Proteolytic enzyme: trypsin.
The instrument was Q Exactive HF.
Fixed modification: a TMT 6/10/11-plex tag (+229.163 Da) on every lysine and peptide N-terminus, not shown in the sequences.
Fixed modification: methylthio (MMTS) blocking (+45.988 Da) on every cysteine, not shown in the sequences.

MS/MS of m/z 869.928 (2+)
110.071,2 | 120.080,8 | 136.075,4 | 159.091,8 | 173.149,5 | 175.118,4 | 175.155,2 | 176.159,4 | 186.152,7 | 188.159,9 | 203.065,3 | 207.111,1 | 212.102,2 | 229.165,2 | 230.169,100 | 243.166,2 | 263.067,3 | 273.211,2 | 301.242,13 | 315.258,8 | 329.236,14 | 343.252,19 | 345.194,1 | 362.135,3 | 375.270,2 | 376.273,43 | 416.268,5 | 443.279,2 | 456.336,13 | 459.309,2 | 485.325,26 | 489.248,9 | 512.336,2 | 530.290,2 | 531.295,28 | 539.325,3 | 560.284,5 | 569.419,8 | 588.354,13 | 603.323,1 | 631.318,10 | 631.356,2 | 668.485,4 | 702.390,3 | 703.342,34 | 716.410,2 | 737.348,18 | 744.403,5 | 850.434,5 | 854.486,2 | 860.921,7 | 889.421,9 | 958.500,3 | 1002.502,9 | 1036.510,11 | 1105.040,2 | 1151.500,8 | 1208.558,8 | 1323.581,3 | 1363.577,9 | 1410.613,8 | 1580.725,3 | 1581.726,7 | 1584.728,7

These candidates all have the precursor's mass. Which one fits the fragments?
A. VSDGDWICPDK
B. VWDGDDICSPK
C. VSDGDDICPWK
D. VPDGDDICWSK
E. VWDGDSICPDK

A, sequence VSDGDWICPDK. Matched b and y ions: 16 for A, 4 for B, 10 for C, 4 for D and 10 for E.

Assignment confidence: confident
Fragment assignments: 159.091 immonium W, 203.065 internal SD, 230.169 tag ion, 301.242 a1, 329.236 b1, 376.273 y1, 416.268 b2, 531.295 b3, 588.354 y3, 703.342 b5, 737.348 y4, 850.434 y5, 860.921 parent-H2O++, 889.421 b6, 1002.502 b7, 1036.510 y6, 1151.500 b8, 1208.558 y8, 1323.581 y9, 1363.577 b10, 1410.613 y10